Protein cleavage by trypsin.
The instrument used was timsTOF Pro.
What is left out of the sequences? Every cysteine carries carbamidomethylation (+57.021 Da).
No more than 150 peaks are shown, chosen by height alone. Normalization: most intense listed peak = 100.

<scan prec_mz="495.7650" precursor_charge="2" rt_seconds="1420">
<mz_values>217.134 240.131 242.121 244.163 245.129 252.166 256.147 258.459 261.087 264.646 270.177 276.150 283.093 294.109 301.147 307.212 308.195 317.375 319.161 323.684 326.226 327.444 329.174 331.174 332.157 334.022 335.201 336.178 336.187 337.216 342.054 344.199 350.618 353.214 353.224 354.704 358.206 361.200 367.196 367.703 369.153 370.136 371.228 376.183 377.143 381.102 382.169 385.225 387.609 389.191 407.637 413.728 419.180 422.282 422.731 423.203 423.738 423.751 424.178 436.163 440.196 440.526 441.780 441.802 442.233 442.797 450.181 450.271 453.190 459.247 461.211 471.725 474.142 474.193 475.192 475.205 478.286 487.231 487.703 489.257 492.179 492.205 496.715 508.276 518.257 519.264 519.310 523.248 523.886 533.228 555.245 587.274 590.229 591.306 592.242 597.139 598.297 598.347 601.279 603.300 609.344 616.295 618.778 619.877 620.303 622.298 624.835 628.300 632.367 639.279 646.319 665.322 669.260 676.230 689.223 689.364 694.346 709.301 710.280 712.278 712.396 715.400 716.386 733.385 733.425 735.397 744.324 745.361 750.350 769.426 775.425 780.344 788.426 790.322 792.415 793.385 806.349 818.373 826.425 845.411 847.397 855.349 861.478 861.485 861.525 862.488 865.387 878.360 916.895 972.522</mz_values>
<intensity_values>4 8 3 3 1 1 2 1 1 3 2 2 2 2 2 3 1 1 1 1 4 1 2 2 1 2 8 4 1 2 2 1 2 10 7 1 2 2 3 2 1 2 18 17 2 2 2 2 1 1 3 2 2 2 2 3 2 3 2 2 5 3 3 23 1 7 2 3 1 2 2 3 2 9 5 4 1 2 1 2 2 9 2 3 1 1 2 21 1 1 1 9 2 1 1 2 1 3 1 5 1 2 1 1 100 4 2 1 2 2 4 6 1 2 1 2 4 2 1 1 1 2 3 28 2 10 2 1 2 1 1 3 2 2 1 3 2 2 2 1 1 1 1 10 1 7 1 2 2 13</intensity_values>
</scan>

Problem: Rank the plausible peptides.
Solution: EKLPFGGDK (prob. 0.99)

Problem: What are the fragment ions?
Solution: {"620.30": "y6", "733.39": "y7", "523.25": "y5", "371.23": "b3", "376.18": "y4", "861.49": "y8", "353.21": "b3-18", "474.19": "PFGGD internal", "240.13": "b2-18", "862.49": "y8 M+1", "217.13": "PF-28 internal", "450.27": "b4-18", "367.20": "y7(2+)", "422.73": "y8-17(2+)", "301.15": "y3-18", "377.14": "FGGD internal", "245.13": "PF internal", "319.16": "y3"}

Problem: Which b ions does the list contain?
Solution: b3.

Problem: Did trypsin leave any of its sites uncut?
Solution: The peptide has 1, after K2.